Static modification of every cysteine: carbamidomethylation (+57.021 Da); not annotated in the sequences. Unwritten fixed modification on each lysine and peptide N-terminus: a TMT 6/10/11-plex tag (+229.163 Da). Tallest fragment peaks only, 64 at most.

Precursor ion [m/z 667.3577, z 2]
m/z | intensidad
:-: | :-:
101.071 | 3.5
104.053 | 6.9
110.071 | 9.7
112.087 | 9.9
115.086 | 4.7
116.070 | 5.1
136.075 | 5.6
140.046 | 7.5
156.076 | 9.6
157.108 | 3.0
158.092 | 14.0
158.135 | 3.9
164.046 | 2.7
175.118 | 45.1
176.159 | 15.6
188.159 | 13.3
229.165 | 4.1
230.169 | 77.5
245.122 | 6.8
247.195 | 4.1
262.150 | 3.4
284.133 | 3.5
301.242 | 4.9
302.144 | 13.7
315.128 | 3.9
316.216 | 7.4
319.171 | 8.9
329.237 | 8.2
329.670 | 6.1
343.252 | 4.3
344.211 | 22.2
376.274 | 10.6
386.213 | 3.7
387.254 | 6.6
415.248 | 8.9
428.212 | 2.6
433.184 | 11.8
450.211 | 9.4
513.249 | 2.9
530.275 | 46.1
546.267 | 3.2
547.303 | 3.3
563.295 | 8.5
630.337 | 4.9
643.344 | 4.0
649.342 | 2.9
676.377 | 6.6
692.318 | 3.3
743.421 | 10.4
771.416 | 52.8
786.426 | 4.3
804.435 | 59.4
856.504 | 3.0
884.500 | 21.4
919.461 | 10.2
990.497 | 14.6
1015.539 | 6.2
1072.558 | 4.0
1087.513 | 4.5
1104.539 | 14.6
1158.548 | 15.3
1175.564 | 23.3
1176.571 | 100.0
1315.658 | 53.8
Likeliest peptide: NADQIIMGSR [99%]
Error: -1.1 ppm | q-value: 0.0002 | Protein match: UspA domain-containing protein (NEMVEDRAFT_v1g240837, A7RUT2) | Protein's organism: Nematostella vectensis | Stretches of unproven order: none
Assignments: imm Q = 101.071, imm M = 104.053, imm R-NH3 = 112.087, y1-H2O+ = 157.108, y1-NH3+ = 158.092, y1+ = 175.118, cleaved tag = 230.169, y2-NH3+ = 245.122, y2+ = 262.150, y3-NH3+ = 302.144, internal-ADQ = 315.128, a1+ = 316.216, y3+ = 319.171, b1+ = 344.211, a2+ = 387.254, b2+ = 415.248, internal-ADQI = 428.212, y4-NH3+ = 433.184, y4+ = 450.211, b3-NH3+ = 513.249, b3+ = 530.275, y5-NH3+ = 546.267, y5+ = 563.295, y6+ = 676.377, a5+ = 743.421, b5+ = 771.416, y7-H2O+ = 786.426, y7+ = 804.435, a6+ = 856.504, b6+ = 884.500, y8+ = 919.461, y9+ = 990.497, b7+ = 1015.539, b8+ = 1072.558

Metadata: The origin of the sample is Nematostella vectensis. The protease used was trypsin. Acquired on Q Exactive.